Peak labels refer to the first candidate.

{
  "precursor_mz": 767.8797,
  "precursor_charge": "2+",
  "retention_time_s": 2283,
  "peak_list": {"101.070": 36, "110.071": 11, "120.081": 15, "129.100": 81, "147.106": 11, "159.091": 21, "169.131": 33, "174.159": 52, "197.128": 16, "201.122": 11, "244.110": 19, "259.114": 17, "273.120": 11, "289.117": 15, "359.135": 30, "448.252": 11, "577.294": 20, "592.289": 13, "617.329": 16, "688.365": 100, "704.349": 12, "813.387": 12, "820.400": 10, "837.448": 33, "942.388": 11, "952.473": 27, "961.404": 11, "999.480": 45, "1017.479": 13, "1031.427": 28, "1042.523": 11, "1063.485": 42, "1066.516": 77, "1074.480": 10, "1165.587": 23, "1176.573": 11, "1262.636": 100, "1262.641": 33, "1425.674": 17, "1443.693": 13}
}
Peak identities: 448.25 is y4, 577.29 is y5, 837.45 is y7, 952.47 is y8, 1066.52 is y9, 1165.59 is y10, 1262.64 is y11, 273.12 is b3, 101.07 is immonium Q, 120.08 is immonium F
Interpretation: SGQPVNDFIETATR 0.99
Mods: none
Elemental formula: C65H103N19O24
Theoretical neutral mass: 1533.7423 Da
Mass error: +1.6 ppm
Bond coverage: 7 of 13
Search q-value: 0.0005

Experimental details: Enzyme used for proteolysis: trypsin.